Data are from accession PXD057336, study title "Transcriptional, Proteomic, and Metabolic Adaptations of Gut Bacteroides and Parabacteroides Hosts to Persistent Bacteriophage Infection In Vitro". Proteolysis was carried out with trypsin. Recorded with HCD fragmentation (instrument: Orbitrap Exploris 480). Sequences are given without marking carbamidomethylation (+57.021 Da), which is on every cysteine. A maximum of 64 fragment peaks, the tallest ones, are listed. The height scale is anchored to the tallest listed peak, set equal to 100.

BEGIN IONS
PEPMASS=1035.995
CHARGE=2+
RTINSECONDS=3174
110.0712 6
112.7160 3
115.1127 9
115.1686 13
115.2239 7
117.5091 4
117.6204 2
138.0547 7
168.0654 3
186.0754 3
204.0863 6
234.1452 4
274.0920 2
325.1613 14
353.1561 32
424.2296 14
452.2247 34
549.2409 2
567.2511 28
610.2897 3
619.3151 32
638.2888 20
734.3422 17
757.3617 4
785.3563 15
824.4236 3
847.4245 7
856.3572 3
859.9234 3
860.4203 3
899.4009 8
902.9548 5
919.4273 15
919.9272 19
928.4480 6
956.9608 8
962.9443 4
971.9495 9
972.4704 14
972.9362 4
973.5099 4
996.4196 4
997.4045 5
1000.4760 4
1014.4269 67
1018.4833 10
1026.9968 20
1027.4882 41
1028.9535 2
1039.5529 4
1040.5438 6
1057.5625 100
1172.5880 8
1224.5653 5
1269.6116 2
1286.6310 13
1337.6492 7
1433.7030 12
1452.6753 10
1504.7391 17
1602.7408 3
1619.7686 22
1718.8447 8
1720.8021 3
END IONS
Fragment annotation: y2 (234.1452) | y5 (619.3151) | y6 (734.3422) | y7 (847.4245) | y9 (1057.5625) | y10 (1172.5880) | y11 (1286.6310) | y12 (1433.7030) | y13 (1504.7391) | y14 (1619.7686) | y15 (1718.8447) | y15^2 (859.9234) | y16^2 (928.4480) | y17^2 (956.9608) | y18^2 (1000.4760) | b4 (353.1561) | b5 (452.2247) | b6 (567.2511) | b7 (638.2888) | b8 (785.3563) | b9 (899.4009) | b10 (1014.4269) | b12 (1224.5653) | b13 (1337.6492) | b14 (1452.6753) | b17^2 (919.4273) | b18^2 (962.9443) | y9-H2O (1039.5529) | y9-NH3 (1040.5438) | y11-NH3 (1269.6116) | y14-NH3 (1602.7408) | b6-H2O (549.2409) | b10-H2O (996.4196) | b10-NH3 (997.4045) | a4 (325.1613) | a5 (424.2296) | a7 (610.2897) | a8 (757.3617) | p-H2O^2 (1026.9968) | p-NH3^2 (1027.4882) | imm(H) (110.0712) | y15^2+i (860.4203) | b17^2+i (919.9272)
What it could be:
#1 ASGHVDAFNDPLIDNRDSK (prob. 99%)
Modifications: none; Elemental formula: C87H135N27O32; Monoisotopic mass: 2069.9766 Da; Explained intensity: 85%; Bonds covered: 15 of 18; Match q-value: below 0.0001; From protein: Glycine--tRNA ligase (glyQS, A0A139KUN0); Residues: 78-96; Protein's organism: Bacteroides intestinalis